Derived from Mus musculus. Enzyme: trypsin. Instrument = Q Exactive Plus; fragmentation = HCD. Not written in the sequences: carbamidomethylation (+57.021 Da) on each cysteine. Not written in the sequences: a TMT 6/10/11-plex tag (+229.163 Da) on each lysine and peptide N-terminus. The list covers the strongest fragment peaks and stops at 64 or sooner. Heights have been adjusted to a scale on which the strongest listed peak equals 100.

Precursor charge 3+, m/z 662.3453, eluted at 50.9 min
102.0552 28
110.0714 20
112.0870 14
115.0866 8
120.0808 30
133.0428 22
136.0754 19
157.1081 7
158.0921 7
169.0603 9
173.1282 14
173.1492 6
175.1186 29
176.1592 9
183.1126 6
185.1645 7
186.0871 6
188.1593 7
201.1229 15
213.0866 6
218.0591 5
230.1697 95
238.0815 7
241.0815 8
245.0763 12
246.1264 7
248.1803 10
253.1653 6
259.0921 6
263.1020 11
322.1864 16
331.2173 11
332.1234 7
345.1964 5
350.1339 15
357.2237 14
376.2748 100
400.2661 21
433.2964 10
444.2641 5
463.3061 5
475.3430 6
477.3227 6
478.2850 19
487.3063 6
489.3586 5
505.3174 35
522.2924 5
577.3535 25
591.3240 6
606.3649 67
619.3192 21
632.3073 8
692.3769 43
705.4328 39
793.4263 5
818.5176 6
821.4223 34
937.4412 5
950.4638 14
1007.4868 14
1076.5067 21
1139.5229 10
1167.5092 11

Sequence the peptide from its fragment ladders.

Precursor neutral mass is 1984.014 Da (m/z 662.3453, charge state 3+).

y series, read from the C-terminus, beginning at water plus a proton (19.018):
y1 376.2748: +357.2570 = K(+229.16)
y2 505.3174: +129.0426 = E
y3 606.3649: +101.0475 = T
y4 705.4328: +99.0679 = V
y5 818.5176: +113.0848 = L/I
End of the y ladder to MH+: 1166.50 = a stretch that the mass alone does not identify

The b series is read from the N-terminus and starts from a proton (1.007):
b1 331.2173: +330.2100 = T with the terminal +229.16
b2 478.2850: +147.0677 = F
b3 577.3535: +99.0685 = V
b4 692.3769: +115.0234 = D
b5 821.4223: +129.0454 = E
b6 950.4638: +129.0415 = E
b7 1007.4868: +57.0230 = G
b8 1167.5092: +160.0224 = C(+57.02)

The match is the peptide TFVDEEGCIVTEK. Its calculated mass is 1984.023 Da. The steps do not tell L from I, so the letters chosen there are not shown by the ladders.

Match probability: 99%
Ions assigned: {"imm(E)": 102.0552, "imm(F)": 120.0808, "imm(C(cam))": 133.0428, "internal VT-CO": 173.1282, "internal VT-H2O": 183.1126, "internal VT": 201.1229, "internal GC": 218.0591, "tag ion": 230.1697, "internal EE-H2O": 241.0815, "internal DE": 245.0763, "y2++": 253.1653, "internal EE": 259.0921, "b1": 331.2173, "y1": 376.2748, "b2": 478.2850, "y2-H2O": 487.3063, "y2": 505.3174, "b3": 577.3535, "y3": 606.3649, "b4": 692.3769, "y4": 705.4328, "a5": 793.4263, "y5": 818.5176, "b5": 821.4223, "b6": 950.4638, "b7": 1007.4868, "a8": 1139.5229, "b8": 1167.5092}